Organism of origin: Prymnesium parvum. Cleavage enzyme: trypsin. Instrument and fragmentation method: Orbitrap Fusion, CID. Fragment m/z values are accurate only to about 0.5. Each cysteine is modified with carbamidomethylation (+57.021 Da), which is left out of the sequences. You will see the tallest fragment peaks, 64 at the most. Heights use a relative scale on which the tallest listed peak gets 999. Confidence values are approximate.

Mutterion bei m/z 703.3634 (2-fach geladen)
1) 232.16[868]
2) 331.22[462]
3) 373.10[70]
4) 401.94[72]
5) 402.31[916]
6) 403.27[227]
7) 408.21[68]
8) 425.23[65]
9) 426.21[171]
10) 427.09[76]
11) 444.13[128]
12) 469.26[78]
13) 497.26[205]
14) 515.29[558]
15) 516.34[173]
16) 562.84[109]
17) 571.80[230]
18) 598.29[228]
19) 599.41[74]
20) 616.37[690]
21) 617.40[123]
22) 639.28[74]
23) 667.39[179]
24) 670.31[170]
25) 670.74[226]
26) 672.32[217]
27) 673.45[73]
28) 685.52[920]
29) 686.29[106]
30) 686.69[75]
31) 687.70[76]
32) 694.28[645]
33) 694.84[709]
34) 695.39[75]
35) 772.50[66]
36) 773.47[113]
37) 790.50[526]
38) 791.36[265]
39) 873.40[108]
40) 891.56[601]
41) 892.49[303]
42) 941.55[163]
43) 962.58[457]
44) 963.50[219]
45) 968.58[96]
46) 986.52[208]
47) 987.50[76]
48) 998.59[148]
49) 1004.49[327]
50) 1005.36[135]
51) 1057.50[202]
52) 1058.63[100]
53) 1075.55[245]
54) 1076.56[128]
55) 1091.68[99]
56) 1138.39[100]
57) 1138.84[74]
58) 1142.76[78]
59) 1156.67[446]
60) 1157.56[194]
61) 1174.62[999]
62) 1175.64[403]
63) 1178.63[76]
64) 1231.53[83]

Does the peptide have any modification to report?
The answer is no.

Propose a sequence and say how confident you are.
{"GGLSEATSSTLAVGR": "high"}

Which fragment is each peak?
232.16 → y2
331.22 → y3
402.31 → y4
403.27 → y4 13C
426.21 → b5-H2O
444.13 → b5
497.26 → b6-H2O
515.29 → b6 or y5
598.29 → b7-H2O
616.37 → y6 or b7
694.84 → precursor-H2O++
773.47 → y8-NH3
790.50 → y8
791.36 → y8 13C
873.40 → b10-H2O
891.56 → y9
892.49 → y9 13C
962.58 → y10
963.50 → y10 13C
986.52 → b11-H2O
987.50 → b11-H2O 13C
1004.49 → b11
1005.36 → b11 13C
1057.50 → b12-H2O
1058.63 → b12-H2O 13C
1075.55 → b12
1076.56 → b12 13C
1091.68 → y11
1156.67 → b13-H2O
1157.56 → b13-H2O 13C
1174.62 → b13
1175.64 → b13 13C
1178.63 → y12
1231.53 → b14

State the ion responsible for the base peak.
The ion b13 accounts for m/z 1174.62: the first 13 residues (GGLSEATSSTLAV), charge 1+.

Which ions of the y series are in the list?
y2, y3, y4, y8, y9, y10, y11 and y12.